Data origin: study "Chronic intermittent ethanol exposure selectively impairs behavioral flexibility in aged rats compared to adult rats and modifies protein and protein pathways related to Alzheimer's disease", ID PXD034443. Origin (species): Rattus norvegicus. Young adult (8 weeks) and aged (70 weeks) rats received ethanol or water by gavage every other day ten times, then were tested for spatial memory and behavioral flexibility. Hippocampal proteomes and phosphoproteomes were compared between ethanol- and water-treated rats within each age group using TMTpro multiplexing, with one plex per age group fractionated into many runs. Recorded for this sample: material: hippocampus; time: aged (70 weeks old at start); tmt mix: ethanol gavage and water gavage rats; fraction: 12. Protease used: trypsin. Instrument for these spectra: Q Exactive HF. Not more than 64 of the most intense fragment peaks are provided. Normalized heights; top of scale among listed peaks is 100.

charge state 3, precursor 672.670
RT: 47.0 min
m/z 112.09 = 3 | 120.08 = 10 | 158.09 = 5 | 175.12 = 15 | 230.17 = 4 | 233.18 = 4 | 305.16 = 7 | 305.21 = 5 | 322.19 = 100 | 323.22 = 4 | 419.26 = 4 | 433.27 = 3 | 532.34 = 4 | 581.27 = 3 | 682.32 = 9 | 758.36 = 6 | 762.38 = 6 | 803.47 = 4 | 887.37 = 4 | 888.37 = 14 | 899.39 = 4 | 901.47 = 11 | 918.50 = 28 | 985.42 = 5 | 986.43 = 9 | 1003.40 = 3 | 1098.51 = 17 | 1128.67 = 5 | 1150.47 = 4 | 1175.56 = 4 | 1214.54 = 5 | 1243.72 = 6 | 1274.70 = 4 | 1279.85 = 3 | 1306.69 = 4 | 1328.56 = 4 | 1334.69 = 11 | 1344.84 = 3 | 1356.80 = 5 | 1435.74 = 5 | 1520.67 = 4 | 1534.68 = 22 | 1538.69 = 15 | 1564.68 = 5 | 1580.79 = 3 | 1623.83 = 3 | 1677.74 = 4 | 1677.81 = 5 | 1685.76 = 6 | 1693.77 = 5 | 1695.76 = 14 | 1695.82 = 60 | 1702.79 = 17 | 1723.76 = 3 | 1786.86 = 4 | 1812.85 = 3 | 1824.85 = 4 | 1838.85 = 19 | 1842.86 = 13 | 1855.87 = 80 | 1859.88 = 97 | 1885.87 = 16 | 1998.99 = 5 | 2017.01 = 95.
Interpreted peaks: {"y1 +R": 175.12, "y2 +F": 322.19, "y5 +SGD": 581.27, "y6 +T": 682.32, "y9 +SSE": 985.42, "y10 +I": 1098.51, "y12 +DD": 1328.56, "b1 +[+304.2071]-N": 419.26, "b2 +L": 532.34, "b4 +RD": 803.47, "b5 +D": 918.50, "b9": 1334.69, "b10 +T": 1435.74, "y1-NH3": 158.09, "y2-NH3": 305.16, "b5-NH3": 901.47, "b14-NH3": 1824.85, "a9": 1306.69, "immonium R-NH3": 112.09, "immonium F": 120.08, "tag ion": 305.21}
ID: [+304.2071]-NLRDDISSETSGDFR
Estimated confidence: confident
Mods: a TMTpro tag on the N-terminus | Chemical formula: C77[13C]7H135N23[15N]2O32 | Monoisotopic mass: 2014.9881 Da | Matched intensity: 30% | Backbone bonds with an ion: 10 of 14 | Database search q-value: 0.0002 | Protein: Annexin A3 (Anxa3, P14669) | Neutral mass: 2014.988 Da